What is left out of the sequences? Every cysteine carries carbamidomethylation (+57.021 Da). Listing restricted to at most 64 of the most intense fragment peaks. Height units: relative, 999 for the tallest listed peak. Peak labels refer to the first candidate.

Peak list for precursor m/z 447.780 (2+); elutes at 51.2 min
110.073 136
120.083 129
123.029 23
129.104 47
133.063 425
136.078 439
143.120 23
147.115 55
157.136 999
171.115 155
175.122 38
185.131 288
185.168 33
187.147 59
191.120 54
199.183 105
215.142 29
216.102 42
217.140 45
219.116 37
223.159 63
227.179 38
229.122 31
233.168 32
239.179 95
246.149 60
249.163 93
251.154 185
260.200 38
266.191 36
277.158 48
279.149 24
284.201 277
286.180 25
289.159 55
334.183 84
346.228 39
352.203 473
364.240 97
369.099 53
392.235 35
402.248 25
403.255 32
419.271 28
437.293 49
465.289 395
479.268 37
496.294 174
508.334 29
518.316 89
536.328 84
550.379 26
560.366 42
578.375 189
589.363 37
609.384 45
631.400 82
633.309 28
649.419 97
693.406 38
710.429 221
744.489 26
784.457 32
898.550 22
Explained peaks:
y1 133.063
y2 246.149
y4 496.294
y5 609.384
y6 710.429
b2 185.131
b3 286.180
b5 536.328
b6 649.419
y2-NH3 229.122
y4-NH3 479.268
y6-NH3 693.406
y7-H2O^2 403.255
b5-H2O 518.316
b6-H2O 631.400
b7-H2O 744.489
a2 157.136
a5 508.334
int LT-CO 187.147
int IL-CO 199.183
int LT 215.142
int IH-CO 223.159
int IL 227.179
int IH 251.154
int TIH 352.203
int IHI 364.240
int LTIH 465.289
Imm-H 110.073
Likeliest peptide: ALTIHILN
P(correct): 99%
Close rivals: none
Mods: none
Elemental formula: C41H71N11O11
Monoisotopic mass: 893.5335 Da
Matched intensity: 64%
Protein match: G5 domain-containing protein (CNY62_06125, A0A1D2KGJ2)
Protein positions: 318-325
Species: Brochothrix thermosphacta
Precursor neutral mass: 893.545 Da
Order not fixed by the main ion series: A1-L2

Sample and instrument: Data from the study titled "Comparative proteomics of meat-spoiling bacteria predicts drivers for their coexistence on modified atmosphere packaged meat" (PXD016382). The proteins had been digested by trypsin. The mass spectrometer used was Q Exactive HF-X, with HCD as the fragmentation method.